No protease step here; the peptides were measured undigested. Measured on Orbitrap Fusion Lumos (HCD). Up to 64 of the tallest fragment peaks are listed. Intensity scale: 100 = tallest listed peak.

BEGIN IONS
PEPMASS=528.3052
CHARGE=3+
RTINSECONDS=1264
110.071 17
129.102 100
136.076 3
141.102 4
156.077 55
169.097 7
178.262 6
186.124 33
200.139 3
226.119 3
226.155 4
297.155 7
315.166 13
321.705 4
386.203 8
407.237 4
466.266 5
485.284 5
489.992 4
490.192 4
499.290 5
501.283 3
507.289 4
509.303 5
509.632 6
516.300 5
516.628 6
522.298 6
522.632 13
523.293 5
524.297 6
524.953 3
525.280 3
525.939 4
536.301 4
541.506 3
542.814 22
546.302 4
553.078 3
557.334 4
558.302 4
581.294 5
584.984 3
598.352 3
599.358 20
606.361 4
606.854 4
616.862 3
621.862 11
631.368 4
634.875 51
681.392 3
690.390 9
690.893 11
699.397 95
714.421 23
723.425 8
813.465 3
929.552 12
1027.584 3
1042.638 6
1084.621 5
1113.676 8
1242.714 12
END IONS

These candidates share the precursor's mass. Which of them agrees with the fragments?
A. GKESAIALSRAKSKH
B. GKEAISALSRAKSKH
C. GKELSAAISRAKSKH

Answer: B
b and y ions matched: 13 for A, 15 for B and 13 for C.

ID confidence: firm
Interpreted peaks: [(699.397, "y13²⁺"), (156.077, "y1"), (634.875, "y12²⁺"), (186.124, "b2"), (714.421, "b14²⁺"), (542.814, "b11²⁺"), (599.358, "y11²⁺"), (110.071, "imm(H)"), (522.632, "prec-NH3³⁺"), (315.166, "b3"), (690.893, "y13-H2O²⁺ iso1"), (690.390, "y13-H2O²⁺"), (386.203, "b4"), (169.097, "b2-NH3"), (297.155, "b3-H2O"), (522.298, "prec-H2O³⁺"), (499.290, "b5"), (1084.621, "b11"), (606.854, "b12²⁺"), (507.289, "b10²⁺"), (407.237, "y7²⁺"), (200.139, "int. AK"), (813.465, "y7")]